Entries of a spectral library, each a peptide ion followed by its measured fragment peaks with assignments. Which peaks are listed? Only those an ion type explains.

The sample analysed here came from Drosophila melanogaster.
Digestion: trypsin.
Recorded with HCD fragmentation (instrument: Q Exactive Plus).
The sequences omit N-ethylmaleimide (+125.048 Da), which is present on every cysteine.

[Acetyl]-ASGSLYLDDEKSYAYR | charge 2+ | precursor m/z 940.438
136.076/3 "imm. Y";
173.092/5 "a2";
175.119/20 "y1";
183.076/11 "b2-H2O";
201.087/7 "b2";
229.118/3 "internal LD";
240.098/8 "b3-H2O";
249.160/4 "internal LY-CO";
258.109/7 "b3";
277.154/3 "internal LY";
317.145/7 "a4";
327.130/43 "b4-H2O";
338.182/5 "y2";
345.141/29 "b4";
409.219/9 "y3";
430.229/5 "a5";
440.214/48 "b5-H2O";
458.225/24 "b5";
572.284/9 "y4";
593.293/3 "a6";
603.277/10 "b6-H2O";
621.288/20 "b6";
630.298/8 "y10 2+";
659.315/23 "y5";
711.830/25 "y11 2+";
734.370/4 "b7";
768.373/15 "y12 2+";
787.408/15 "y6";
811.889/12 "y13 2+";
840.401/9 "y14 2+";
883.915/8 "y15 2+";
916.454/19 "y7";
931.434/100 "precursor-H2O 2+";
1031.480/27 "y8";
1146.507/55 "y9";
1241.576/4 "y10-H2O";
1242.570/5 "y10-NH3";
1259.590/69 "y10";
1422.654/58 "y11";
1535.734/10 "y12";
1622.767/3 "y13";
1679.794/6 "y14"
Match confidence: highly likely

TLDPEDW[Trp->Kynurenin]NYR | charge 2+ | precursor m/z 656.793
102.056/8 "imm. E";
136.076/17 "imm. Y";
175.119/19 "y1";
185.092/8 "internal DP-CO";
187.144/100 "a2";
197.129/6 "b2-H2O";
199.108/6 "internal PE-CO";
201.124/6 "internal LD-CO";
213.087/5 "internal DP";
215.139/39 "b2";
227.103/9 "internal PE";
229.119/6 "internal LD";
312.156/3 "b3-H2O";
330.166/20 "b3";
338.183/4 "y2";
342.130/6 "internal DPE";
452.226/4 "y3";
483.210/3 "y7-H2O 2+";
492.215/47 "y7 2+";
549.729/7 "y8 2+";
642.300/13 "y4";
757.327/14 "y5";
886.374/11 "y6";
983.423/70 "y7";
1098.450/30 "y8"
Match confidence: highly likely